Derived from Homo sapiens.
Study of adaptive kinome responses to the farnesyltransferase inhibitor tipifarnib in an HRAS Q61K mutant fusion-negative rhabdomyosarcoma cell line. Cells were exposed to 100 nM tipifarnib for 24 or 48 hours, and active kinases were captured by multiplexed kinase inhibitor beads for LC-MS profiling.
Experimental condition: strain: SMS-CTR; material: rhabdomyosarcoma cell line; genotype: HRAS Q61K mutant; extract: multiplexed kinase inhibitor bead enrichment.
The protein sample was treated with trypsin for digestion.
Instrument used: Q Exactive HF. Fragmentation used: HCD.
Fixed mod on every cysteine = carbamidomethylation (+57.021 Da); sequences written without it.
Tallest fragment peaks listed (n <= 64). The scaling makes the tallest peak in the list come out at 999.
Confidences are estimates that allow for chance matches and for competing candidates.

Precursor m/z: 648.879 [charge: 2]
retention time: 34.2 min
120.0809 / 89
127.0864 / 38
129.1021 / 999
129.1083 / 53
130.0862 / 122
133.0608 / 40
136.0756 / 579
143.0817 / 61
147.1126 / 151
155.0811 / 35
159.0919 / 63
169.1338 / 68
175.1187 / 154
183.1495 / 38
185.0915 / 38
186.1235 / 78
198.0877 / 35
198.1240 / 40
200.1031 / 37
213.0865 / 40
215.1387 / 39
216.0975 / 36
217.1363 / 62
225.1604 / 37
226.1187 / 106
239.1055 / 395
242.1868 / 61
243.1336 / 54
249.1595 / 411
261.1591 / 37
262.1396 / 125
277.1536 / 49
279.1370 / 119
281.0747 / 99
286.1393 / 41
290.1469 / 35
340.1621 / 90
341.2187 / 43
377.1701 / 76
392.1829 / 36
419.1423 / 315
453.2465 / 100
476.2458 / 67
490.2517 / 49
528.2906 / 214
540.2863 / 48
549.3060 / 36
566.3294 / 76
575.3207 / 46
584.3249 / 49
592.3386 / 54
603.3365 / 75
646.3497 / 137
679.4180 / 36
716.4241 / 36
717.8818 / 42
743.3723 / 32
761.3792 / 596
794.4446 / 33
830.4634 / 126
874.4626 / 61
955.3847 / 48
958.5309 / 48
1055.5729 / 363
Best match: LKPQNLLIDDK - secure
PTMs: none | Elemental formula: C58H101N15O18 | Intensity explained: 39% | Cleavages seen: 10 of 10 | Protein: Cyclin-dependent kinase 1 (CDK1, P06493) | Location: 129-139 | Protein's organism: Homo sapiens | Measured neutral mass: 1295.743 Da | Order taken from the database: none
Interpreted peaks:
120.0809 / 89 = ?
127.0864 / 38 = ?
129.1021 / 999 = y1-H2O
129.1083 / 53 = ?
130.0862 / 122 = y1-NH3
133.0608 / 40 = ?
136.0756 / 579 = ?
143.0817 / 61 = ?
147.1126 / 151 = y1
155.0811 / 35 = ?
159.0919 / 63 = ?
169.1338 / 68 = ?
175.1187 / 154 = ?
183.1495 / 38 = ?
185.0915 / 38 = ?
186.1235 / 78 = ?
198.0877 / 35 = ?
198.1240 / 40 = ?
200.1031 / 37 = ?
213.0865 / 40 = ?
215.1387 / 39 = ?
216.0975 / 36 = ?
217.1363 / 62 = ?
225.1604 / 37 = b2-NH3
226.1187 / 106 = ?
239.1055 / 395 = ?
242.1868 / 61 = b2
243.1336 / 54 = ?
249.1595 / 411 = ?
261.1591 / 37 = ?
262.1396 / 125 = y2
277.1536 / 49 = ?
279.1370 / 119 = ?
281.0747 / 99 = ?
286.1393 / 41 = ?
290.1469 / 35 = ?
340.1621 / 90 = internal PQN
341.2187 / 43 = internal NLL
377.1701 / 76 = y3
392.1829 / 36 = ?
419.1423 / 315 = ?
453.2465 / 100 = internal PQNL
476.2458 / 67 = ?
490.2517 / 49 = y4
528.2906 / 214 = y9++
540.2863 / 48 = ?
549.3060 / 36 = ?
566.3294 / 76 = internal PQNLL
575.3207 / 46 = ?
584.3249 / 49 = ?
592.3386 / 54 = y10++
603.3365 / 75 = y5
646.3497 / 137 = ?
679.4180 / 36 = internal PQNLLI
716.4241 / 36 = y6
717.8818 / 42 = ?
743.3723 / 32 = ?
761.3792 / 596 = ?
794.4446 / 33 = ?
830.4634 / 126 = y7
874.4626 / 61 = ?
955.3847 / 48 = ?
958.5309 / 48 = y8
1055.5729 / 363 = y9